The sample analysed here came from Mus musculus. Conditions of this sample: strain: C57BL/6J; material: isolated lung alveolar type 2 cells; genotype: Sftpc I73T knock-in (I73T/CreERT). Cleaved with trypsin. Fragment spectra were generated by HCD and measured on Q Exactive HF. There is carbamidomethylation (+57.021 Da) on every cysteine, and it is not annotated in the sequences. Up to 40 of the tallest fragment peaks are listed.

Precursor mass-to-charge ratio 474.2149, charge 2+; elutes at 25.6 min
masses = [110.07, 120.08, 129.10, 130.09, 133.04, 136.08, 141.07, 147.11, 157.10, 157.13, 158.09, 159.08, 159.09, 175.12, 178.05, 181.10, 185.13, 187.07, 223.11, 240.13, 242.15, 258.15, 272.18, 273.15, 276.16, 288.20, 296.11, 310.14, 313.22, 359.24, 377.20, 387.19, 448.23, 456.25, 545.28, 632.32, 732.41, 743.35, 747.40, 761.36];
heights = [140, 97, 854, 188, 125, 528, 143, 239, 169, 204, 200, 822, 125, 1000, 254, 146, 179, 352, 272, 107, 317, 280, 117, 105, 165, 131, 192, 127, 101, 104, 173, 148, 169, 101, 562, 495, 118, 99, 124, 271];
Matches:
- DAESPSWR (confidence 0.99)
Calculated monoisotopic mass: 946.4145 Da | Intensity explained: 42% | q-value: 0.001 | Source protein: Unconventional myosin-Ic (Myo1c, Q9WTI7) | Location: 405-412 | Organism: Mus musculus
Peak labels: y1-NH3 = 158.09, a2 = 159.08, imm(W) = 159.09, y1 = 175.12, b2 = 187.07, y4²⁺ = 273.15, y3 = 448.23, y4 = 545.28, y5 = 632.32, y6-H2O = 743.35, y6 = 761.36